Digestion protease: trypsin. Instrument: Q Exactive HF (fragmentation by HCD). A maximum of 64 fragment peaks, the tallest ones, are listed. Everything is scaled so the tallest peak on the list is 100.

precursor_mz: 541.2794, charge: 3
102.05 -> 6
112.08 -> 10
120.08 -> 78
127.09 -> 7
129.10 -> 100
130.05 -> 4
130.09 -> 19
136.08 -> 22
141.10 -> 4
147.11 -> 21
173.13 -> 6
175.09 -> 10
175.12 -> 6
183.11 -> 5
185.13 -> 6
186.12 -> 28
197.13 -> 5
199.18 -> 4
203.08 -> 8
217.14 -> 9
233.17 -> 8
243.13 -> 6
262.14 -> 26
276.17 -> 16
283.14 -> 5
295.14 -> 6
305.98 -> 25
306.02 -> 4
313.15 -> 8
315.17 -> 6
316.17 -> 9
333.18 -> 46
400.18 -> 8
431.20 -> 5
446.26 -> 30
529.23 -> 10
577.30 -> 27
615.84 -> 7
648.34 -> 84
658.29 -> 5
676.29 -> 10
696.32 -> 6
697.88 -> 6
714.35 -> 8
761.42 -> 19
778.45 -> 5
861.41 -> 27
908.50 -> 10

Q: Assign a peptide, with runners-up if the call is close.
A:
1) GKPTNSEFIAMIADK, probability 99%

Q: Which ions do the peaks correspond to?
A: 102.05 [imm E]; 120.08 [imm F]; 129.10 [y1-H2O]; 130.09 [y1-NH3]; 147.11 [y1]; 175.09 [internal AM-CO]; 185.13 [internal IA]; 186.12 [b2]; 203.08 [internal AM]; 262.14 [y2]; 295.14 [internal PTN-H2O]; 313.15 [internal PTN]; 316.17 [internal IAM]; 333.18 [y3]; 400.18 [internal PTNS]; 431.20 [internal MIAD]; 446.26 [y4]; 529.23 [internal PTNSE]; 577.30 [y5]; 648.34 [y6]; 676.29 [internal PTNSEF]; 714.35 [b7]; 761.42 [y7]; 861.41 [b8]; 908.50 [y8]

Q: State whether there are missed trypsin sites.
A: Zero.

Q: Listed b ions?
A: b2, b7 and b8.

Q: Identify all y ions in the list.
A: y1, y2, y3, y4, y5, y6, y7 and y8.

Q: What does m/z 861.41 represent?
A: Assignment for m/z 861.41: b8, i.e. the first 8 residues (GKPTNSEF), charge 1+.